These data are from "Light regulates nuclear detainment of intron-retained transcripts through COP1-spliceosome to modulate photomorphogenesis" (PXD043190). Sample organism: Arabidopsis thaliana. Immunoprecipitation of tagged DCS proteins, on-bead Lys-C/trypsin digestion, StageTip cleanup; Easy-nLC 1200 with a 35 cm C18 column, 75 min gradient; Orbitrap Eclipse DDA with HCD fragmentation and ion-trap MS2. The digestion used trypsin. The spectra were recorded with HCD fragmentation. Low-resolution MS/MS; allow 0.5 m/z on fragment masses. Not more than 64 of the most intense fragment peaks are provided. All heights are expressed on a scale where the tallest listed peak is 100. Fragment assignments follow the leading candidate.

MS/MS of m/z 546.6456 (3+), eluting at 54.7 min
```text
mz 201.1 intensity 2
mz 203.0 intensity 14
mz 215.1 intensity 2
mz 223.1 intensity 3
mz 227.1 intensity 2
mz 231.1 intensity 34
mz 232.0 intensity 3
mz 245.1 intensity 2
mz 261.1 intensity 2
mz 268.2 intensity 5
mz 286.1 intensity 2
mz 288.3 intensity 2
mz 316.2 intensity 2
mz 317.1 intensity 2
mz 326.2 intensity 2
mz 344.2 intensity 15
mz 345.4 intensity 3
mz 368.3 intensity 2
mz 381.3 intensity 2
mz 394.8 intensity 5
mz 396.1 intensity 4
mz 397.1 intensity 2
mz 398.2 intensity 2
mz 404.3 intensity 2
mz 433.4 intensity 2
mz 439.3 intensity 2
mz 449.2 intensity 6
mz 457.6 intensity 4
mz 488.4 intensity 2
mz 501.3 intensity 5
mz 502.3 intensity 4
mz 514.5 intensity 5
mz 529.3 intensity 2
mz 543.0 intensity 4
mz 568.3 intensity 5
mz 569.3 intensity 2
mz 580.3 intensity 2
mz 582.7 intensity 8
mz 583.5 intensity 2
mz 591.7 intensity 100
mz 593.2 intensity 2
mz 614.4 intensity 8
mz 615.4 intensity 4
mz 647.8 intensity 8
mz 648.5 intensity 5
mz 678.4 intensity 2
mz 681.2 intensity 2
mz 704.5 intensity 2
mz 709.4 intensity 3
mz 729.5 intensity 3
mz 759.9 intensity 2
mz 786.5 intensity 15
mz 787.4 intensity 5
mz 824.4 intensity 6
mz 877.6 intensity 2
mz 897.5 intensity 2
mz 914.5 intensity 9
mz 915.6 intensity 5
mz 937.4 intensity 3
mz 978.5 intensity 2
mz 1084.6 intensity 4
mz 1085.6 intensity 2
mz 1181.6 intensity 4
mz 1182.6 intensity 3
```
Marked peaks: 404.3 = y3, 501.3 = y4, 614.4 = y5, 729.5 = y6, 786.5 = y7, 914.5 = y8, 514.5 = y9(2+), 1084.6 = y10, 543.0 = y10(2+), 1181.6 = y11, 591.7 = y11(2+), 647.8 = y12(2+), 231.1 = b2, 344.2 = b3, 326.2 = b3-H2O, 439.3 = b4-H2O, 203.0 = a2 or y3(2+), 615.4 = y5 M+1, 787.4 = y7 M+1, 915.6 = y8 M+1, 1085.6 = y10 M+1, 1182.6 = y11 M+1
Proposed peptide: TEIIPGLQGDLPTKR 99%
PTMs: none
Calculated mass: 1636.9148 Da
Backbone bonds with an ion: 11 of 14
Neutral mass: 1636.915 Da
Stretches of unproven order: T1-E2, T13-R15